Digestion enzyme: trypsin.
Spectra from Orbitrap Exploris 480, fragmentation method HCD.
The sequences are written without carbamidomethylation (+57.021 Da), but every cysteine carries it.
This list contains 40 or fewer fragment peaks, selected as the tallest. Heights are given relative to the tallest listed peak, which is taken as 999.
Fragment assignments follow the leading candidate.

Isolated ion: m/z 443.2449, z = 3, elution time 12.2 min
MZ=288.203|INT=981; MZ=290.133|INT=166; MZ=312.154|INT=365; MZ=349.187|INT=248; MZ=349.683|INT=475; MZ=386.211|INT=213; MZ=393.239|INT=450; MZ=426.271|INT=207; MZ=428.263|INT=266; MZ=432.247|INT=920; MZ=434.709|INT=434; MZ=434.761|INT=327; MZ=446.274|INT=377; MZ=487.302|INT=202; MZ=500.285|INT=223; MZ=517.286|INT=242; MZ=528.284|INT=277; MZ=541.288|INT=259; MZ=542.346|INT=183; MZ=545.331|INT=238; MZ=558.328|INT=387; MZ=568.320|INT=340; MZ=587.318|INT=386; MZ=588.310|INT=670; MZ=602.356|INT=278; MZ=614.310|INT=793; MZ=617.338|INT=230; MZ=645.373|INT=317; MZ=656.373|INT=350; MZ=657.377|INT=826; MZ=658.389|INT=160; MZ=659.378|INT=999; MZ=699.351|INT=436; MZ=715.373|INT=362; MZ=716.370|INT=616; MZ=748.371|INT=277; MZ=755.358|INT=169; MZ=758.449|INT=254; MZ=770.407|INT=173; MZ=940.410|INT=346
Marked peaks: b4 (426.271) | y4 (432.247) | b5 (541.288) | y5 (545.331) | y6 (602.356) | y7 (659.378) | y8-NH3 (770.407)
Top candidate: KTPVDQGGIGEVK (prob. 99%)
Modifications: none | Chemical formula: C57H98N16O20 | Theoretical neutral mass: 1326.7143 Da | Bond coverage: 6 of 12 | Neutral mass: 1326.713 Da | Order not shown by the fragments: K1-V4, G10-K13